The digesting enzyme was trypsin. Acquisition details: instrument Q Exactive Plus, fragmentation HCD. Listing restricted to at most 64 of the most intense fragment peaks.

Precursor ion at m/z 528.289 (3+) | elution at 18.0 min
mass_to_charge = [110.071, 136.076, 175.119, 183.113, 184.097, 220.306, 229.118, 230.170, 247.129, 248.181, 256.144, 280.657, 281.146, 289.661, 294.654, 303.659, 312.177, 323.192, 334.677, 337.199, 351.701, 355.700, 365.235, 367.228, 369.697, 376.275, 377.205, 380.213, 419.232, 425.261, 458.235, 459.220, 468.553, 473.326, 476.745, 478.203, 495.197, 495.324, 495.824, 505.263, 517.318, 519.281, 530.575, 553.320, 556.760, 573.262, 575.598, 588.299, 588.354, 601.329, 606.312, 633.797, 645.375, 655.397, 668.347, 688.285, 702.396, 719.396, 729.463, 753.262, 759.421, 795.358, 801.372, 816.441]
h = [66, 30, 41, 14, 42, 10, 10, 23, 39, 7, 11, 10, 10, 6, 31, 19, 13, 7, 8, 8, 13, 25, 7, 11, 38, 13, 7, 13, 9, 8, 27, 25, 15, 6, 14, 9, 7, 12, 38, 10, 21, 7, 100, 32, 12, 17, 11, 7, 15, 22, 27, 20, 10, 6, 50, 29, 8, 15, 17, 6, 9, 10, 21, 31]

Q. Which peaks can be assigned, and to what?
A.
| m/z | ion |
|---|---|
| 175.119 | y1 |
| 312.177 | y2 |
| 425.261 | y3 |
| 553.320 | y5 |
| 668.347 | y6 |
| 334.677 | y6++ |
| 517.318 | b3 |
| 588.354 | b4 |
| 645.375 | b5 |
| 702.396 | b6 |
| 759.421 | b7 |
| 816.441 | b8 |
| 110.071 | Imm-H |
| 230.170 | whole tag |

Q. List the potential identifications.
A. {"[TMT6plex]-SSLAGGGGVDGAIHR": "99%"}

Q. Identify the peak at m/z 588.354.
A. For m/z 588.354, the assignment is b4: the first 4 residues (SSLA), charge 1+.